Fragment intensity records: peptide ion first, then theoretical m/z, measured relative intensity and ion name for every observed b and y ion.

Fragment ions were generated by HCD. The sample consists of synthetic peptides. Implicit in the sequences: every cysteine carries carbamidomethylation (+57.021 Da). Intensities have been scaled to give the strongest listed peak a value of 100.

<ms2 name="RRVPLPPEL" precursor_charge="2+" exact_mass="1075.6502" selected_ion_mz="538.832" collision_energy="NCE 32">
<masses>132.102 311.711 313.210 358.197 360.237 408.764 412.278 455.250 473.285 622.415</masses>
<heights>16.5 6.6 3.4 23.9 40.1 15.2 3.8 100.0 59.2 33.7</heights>
<assignment>"y1" "b5^2+" "b2" "y3" "b6^2+" "b7^2+" "b3" "y4" "b8^2+" "b5"</assignment>
</ms2>

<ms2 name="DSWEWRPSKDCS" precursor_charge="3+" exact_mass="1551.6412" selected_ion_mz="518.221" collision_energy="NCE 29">
<masses>106.050 203.066 266.081 381.107 389.146 425.198 430.688 518.237 582.759 675.798 693.287 719.314 724.307</masses>
<heights>28.7 27.3 9.7 3.1 7.0 9.5 2.8 60.1 100.0 83.6 14.2 8.4 3.4</heights>
<assignment>"y1" "b2" "y2" "y3" "b3" "y7^2+" "b6^2+" "y8^2+" "y9^2+" "y10^2+" "y6" "y11^2+" "b11^2+"</assignment>
</ms2>

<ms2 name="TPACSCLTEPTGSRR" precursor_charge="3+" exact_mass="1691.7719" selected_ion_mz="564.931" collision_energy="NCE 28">
<masses>175.119 199.108 270.145 337.191 401.712 430.175 452.236 508.778 588.793 632.309 673.374 712.324 747.843 796.369</masses>
<heights>8.6 15.9 12.5 25.7 2.2 2.2 2.9 10.3 16.6 47.6 6.6 76.5 100.0 22.1</heights>
<assignment>"y1" "b2" "b3" "y6^2+" "y7^2+" "b4" "y8^2+" "y9^2+" "y10^2+" "y11^2+" "y6" "y12^2+" "y13^2+" "y14^2+"</assignment>
</ms2>

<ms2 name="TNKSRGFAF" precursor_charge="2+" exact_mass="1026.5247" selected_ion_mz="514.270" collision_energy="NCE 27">
<masses>166.086 216.098 237.123 344.193 396.212 406.724 431.225 431.730 463.746 587.326 597.314 644.347 684.346 791.416 812.441 862.453 926.484</masses>
<heights>50.7 46.5 30.7 4.6 15.7 48.0 2.6 74.8 55.6 7.0 6.7 3.1 100.0 28.2 97.3 35.6 6.5</heights>
<assignment>"y1" "b2" "y2" "b3" "b7^2+" "y7^2+" "b4" "b8^2+" "y8^2+" "b5" "y5" "b6" "y6" "b7" "y7" "b8" "y8"</assignment>
</ms2>

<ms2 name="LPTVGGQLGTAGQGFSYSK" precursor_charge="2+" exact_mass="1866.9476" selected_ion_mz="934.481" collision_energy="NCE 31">
<masses>147.113 211.144 234.145 312.192 397.208 411.260 468.282 484.240 525.303 631.309 653.362 688.330 766.446 778.889 816.389 873.410 877.939 944.447 1045.495 1102.516 1215.600 1343.659 1400.680 1457.702 1556.770 1657.818</masses>
<heights>22.9 36.5 40.6 50.3 20.7 19.0 7.7 39.5 6.8 17.9 40.4 55.5 21.1 11.0 7.4 51.5 83.9 37.4 28.1 100.0 66.6 17.7 27.1 90.1 24.0 25.9</heights>
<assignment>"y1" "b2" "y2" "b3" "y3" "b4" "b5" "y4" "b6" "y5" "b7" "y6" "b8" "y16^2+" "y7" "y8" "y18^2+" "y9" "y10" "y11" "y12" "y13" "y14" "y15" "y16" "y17"</assignment>
</ms2>

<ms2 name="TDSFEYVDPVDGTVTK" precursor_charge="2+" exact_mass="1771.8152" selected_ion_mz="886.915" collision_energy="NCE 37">
<masses>147.113 217.082 248.160 304.114 347.229 448.277 451.182 505.298 620.325 816.446 931.473 1030.542 1193.605 1268.532 1322.647</masses>
<heights>15.0 57.2 26.4 41.4 13.4 10.2 8.4 50.0 29.2 100.0 25.4 20.0 11.8 6.6 6.5</heights>
<assignment>"y1" "b2" "y2" "b3" "y3" "y4" "b4" "y5" "y6" "y8" "y9" "y10" "y11" "b11" "y12"</assignment>
</ms2>